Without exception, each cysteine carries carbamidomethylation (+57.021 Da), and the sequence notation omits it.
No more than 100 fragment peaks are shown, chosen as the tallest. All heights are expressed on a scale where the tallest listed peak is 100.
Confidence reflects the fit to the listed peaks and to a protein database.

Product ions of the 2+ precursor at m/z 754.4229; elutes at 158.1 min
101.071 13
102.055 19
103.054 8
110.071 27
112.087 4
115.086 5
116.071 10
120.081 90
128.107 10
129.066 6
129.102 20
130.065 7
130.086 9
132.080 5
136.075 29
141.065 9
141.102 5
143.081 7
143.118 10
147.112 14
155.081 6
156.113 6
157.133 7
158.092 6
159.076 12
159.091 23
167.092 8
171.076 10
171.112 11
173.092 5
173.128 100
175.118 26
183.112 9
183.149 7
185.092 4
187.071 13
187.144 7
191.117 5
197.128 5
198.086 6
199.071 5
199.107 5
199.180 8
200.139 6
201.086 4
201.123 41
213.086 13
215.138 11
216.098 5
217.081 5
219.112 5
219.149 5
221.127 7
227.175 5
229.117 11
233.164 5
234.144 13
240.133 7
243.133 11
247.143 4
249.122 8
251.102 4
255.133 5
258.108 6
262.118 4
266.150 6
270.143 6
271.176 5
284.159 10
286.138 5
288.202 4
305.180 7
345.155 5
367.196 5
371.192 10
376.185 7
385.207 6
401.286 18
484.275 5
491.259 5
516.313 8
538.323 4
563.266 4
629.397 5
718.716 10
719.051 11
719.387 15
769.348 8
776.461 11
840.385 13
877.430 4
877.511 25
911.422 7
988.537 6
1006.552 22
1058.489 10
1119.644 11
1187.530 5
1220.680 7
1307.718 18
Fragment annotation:
175.118,y1 +R
288.202,y2 +L
401.286,y3 +L
516.313,y4 +D
629.397,y5 +L
776.461,y6 +F
877.511,y7 +T
1006.552,y8 +E
1119.644,y9 +L
1220.680,y10 +T
1307.718,y11 +S
201.123,b2 +TV
158.092,y1-NH3
271.176,y2-NH3
988.537,y8-H2O
183.112,b2-H2O
270.143,b3-H2O
371.192,b4-H2O
484.275,b5-H2O
173.128,a2
376.185,int. FLD
102.055,imm(E)
112.087,imm(R-NH3)
120.081,imm(F)
Putative IDs:
* TVSTLETFLDLLR - 99%
Mods: none
Molecular formula: C68H114N16O22
Monoisotopic mass: 1506.8294 Da
Precursor mass error: +1.3 ppm
Matched intensity: 42%
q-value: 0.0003

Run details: Organism(s): Brugia malayi. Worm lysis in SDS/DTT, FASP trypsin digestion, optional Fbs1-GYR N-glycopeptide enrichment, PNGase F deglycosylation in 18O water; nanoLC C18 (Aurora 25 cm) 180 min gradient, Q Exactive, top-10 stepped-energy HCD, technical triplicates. Conditions of this sample: material: microfilariae; time: microfilariae; treatment: PNGase F deglycosylation in 18O water; extract: total tryptic peptides (no enrichment). enzyme=trypsin. Acquired on Q Exactive with HCD.